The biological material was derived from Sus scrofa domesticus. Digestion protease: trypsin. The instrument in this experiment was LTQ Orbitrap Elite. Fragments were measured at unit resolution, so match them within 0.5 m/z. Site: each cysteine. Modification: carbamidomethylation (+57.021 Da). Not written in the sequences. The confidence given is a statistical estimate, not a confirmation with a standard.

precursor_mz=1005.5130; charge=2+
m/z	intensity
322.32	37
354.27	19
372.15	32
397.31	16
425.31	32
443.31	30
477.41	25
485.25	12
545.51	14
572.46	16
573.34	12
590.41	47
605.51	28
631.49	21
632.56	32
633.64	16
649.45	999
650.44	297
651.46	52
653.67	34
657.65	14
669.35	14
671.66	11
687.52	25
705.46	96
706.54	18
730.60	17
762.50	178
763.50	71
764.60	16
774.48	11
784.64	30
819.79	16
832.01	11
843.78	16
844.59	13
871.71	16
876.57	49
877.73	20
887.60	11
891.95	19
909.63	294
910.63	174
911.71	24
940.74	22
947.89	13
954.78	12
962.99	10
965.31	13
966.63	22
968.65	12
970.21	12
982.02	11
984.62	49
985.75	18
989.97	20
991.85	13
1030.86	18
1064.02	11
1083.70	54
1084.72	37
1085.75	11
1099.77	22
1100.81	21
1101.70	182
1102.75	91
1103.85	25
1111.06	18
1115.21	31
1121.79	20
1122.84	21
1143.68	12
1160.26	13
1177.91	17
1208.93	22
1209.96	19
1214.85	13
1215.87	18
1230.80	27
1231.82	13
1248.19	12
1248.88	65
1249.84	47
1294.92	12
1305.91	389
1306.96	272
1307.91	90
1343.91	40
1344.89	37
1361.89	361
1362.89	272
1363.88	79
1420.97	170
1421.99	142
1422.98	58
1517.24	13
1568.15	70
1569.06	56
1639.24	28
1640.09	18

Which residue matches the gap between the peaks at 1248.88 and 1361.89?
A gap of 113.01 fits leucine or isoleucine (L/I), residue mass 113.08.

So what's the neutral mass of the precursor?
2009.011 Da, from (m/z − 1.00728) × 2.

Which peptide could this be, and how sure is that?
EEIAFDPSLVFIPTEFR
Conf.: secure

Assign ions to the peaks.
322.32 -> y2; 649.45 -> y5; 762.50 -> y6; 909.63 -> y7; 1121.79 -> y9; 1208.93 -> y10; 1305.91 -> y11; 653.67 -> y11++; 1420.97 -> y12; 876.57 -> y15++; 443.31 -> b4; 590.41 -> b5; 705.46 -> b6; 1101.70 -> b10; 1248.88 -> b11; 1361.89 -> b12; 631.49 -> y5-H2O; 632.56 -> y5-NH3; 425.31 -> b4-H2O; 687.52 -> b6-H2O; 984.62 -> b9-H2O; 1083.70 -> b10-H2O; 1230.80 -> b11-H2O; 1343.91 -> b12-H2O; 633.64 -> y5-NH3 M+1; 650.44 -> y5 M+1; 706.54 -> b6 M+1; 763.50 -> y6 M+1; 910.63 -> y7 M+1; 985.75 -> b9-H2O M+1; 1102.75 -> b10 M+1; 1209.96 -> y10 M+1; 1231.82 -> b11-H2O M+1; 1249.84 -> b11 M+1; 1306.96 -> y11 M+1; 1344.89 -> b12-H2O M+1; 1362.89 -> b12 M+1; 1421.99 -> y12 M+1

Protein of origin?
Collagen alpha-3(VI) chain (COL6A3, A0A8D0XST9), residues 592 to 608 (shared; other genes: 97).

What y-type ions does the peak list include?
y2, y5, y6, y7, y9, y10, y11, y12 and y15.

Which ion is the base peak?
Peak at m/z 649.45, assigned y5: the last 5 residues (PTEFR), charge 1+.